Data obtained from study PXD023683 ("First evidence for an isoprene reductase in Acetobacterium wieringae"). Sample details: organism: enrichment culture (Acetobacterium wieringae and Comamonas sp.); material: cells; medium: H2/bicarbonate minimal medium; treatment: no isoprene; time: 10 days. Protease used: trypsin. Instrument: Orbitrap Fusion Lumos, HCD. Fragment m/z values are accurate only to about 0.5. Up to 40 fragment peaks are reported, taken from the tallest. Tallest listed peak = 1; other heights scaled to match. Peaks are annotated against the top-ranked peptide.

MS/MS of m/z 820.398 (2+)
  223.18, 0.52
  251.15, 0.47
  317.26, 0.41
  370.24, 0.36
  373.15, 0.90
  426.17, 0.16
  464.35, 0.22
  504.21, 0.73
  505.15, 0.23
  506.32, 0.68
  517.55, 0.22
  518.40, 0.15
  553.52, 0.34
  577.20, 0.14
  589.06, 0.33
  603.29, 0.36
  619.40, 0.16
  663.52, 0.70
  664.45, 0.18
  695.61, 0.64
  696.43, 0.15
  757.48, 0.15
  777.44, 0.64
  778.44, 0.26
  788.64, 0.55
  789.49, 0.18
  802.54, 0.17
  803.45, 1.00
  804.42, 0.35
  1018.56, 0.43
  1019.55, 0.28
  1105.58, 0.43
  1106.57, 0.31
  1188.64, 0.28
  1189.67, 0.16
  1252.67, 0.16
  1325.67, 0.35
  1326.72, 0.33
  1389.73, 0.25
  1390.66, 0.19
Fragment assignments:
y3 317.26
y4 464.35
y7 663.52
y10 1018.56
y11 1105.58
y12 1252.67
y13 1389.73
y13++ 695.61
b2 251.15
b11++ 589.06
b3-H2O 370.24
a2 223.18
y11++ or b10++ 553.52
y7 isotope 664.45
y10 isotope 1019.55
y11 isotope 1106.57
y13 isotope 1390.66
Top candidate: HIHM[Oxidation]SPEEGAAFGLK, probability 99%
PTMs: oxidation on M4 | Chemical formula: C72H110N20O22S | Theoretical neutral mass: 1638.7824 Da | Matched intensity: 43% | Backbone bonds with an ion: 7 of 14 | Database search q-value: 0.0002 | Measured neutral mass: 1638.781 Da